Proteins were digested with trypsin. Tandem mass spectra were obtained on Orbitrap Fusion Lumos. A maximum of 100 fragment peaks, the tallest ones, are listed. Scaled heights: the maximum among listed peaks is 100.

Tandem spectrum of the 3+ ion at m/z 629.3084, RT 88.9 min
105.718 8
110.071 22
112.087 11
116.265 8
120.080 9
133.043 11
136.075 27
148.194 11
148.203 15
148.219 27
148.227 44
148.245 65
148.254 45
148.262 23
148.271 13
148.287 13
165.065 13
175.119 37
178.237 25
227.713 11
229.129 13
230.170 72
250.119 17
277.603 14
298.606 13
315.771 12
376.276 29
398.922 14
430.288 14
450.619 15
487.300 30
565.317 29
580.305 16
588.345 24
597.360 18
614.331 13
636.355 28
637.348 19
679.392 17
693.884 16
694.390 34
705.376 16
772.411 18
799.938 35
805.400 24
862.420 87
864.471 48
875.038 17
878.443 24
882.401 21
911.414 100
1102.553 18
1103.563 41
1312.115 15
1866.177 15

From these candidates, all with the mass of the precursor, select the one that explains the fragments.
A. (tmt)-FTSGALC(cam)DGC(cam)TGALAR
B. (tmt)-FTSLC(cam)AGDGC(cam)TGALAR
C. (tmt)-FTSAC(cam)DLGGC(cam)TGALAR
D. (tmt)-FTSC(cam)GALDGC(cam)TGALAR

C ((tmt)-FTSAC(cam)DLGGC(cam)TGALAR). Matches (b and y ions) = 5 for A, 5 for B, 8 for C and 5 for D.

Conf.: near certain
Peak identities:
112.087,imm(R-NH3)
120.080,imm(F)
133.043,imm(C(cam))
175.119,y1+
229.129,y2-NH3+
230.170,intact tag
487.300,y5+
565.317,b3+
588.345,y6+
636.355,b4+
805.400,y8+
862.420,y9+
911.414,b6+